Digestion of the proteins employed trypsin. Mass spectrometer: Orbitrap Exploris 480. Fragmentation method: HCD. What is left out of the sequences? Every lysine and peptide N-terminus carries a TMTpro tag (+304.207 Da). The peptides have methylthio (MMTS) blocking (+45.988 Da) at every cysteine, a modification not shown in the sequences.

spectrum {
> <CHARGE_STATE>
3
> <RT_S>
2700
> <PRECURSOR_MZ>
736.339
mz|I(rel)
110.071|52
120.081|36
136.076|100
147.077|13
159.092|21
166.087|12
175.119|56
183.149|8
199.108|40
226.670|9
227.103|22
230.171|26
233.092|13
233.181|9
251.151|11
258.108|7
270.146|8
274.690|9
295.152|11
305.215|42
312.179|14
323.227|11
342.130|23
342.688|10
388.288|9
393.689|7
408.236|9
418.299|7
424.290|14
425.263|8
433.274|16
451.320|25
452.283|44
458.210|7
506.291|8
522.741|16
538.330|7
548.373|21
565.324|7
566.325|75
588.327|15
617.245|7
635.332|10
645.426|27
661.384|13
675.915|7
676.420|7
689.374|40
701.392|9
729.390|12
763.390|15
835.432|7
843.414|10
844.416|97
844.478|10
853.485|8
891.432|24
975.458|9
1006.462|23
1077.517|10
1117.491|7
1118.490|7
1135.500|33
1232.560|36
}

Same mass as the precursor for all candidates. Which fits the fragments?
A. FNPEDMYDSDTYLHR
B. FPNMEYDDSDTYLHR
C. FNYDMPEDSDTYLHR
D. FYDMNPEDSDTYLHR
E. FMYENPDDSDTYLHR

C (FNYDMPEDSDTYLHR).

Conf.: 0.99
Peak assignments: {"y1": 175.119, "y2": 312.179, "y3": 425.263, "y4": 588.327, "y5": 689.374, "y7": 891.432, "y8": 1006.462, "y9": 1135.500, "y10": 1232.560, "b1": 452.283, "b2": 566.325, "b3": 729.390, "b4": 844.416, "b5": 975.458, "y2-17": 295.152, "y3-17": 408.236, "y9-18": 1117.491, "a1": 424.290, "a2": 538.330, "a3": 701.392, "int. PE-28": 199.108, "int. PE": 227.103, "int. LH": 251.151, "int. PED": 342.130, "H immonium": 110.071, "F immonium": 120.081, "Y immonium": 136.076, "tag ion": 305.215, "y9-18 isotope": 1118.490}